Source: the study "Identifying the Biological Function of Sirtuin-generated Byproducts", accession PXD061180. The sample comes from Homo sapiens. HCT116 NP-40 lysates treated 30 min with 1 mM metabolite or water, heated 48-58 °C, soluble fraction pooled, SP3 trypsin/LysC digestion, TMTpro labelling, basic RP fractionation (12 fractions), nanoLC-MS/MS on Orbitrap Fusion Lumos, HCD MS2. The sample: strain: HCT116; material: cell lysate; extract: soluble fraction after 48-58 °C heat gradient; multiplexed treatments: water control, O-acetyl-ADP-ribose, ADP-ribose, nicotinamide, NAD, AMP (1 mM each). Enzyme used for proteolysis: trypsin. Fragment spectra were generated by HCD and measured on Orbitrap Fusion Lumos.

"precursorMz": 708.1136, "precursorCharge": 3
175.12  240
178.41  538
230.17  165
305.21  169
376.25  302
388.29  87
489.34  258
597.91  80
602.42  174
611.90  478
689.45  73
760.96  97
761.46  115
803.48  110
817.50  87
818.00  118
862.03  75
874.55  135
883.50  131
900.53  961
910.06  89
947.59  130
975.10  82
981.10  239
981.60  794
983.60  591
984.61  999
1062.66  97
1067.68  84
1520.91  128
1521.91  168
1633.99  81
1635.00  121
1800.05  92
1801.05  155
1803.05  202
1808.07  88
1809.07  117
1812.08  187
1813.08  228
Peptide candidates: {"(+304.21)-AILSTK(+304.21)PPGTFLLR": "99%"}
Mods: a TMTpro tag on the N-terminus and a TMTpro tag on K6
Formula: C87[13C]14H170N20[15N]4O24
Mass error: +0.9 ppm
Share of listed intensity explained: 42%
Cleavages seen: 7 of 13
Precursor neutral mass: 2121.319 Da
Residues the ladder does not order: T5-K6, P8-L13
Assignments: 175.12: y1, 803.48: y7, 900.53: y8, 1520.91: y11, 760.96: y11^2, 1633.99: y12, 817.50: y12^2, 376.25: b1, 489.34: b2, 602.42: b3, 689.45: b4, 611.90: b6^2, 883.50: y8-17, 305.21: tag ion, 761.46: y11^2+i, 818.00: y12^2+i, 1521.91: y11+i, 1635.00: y12+i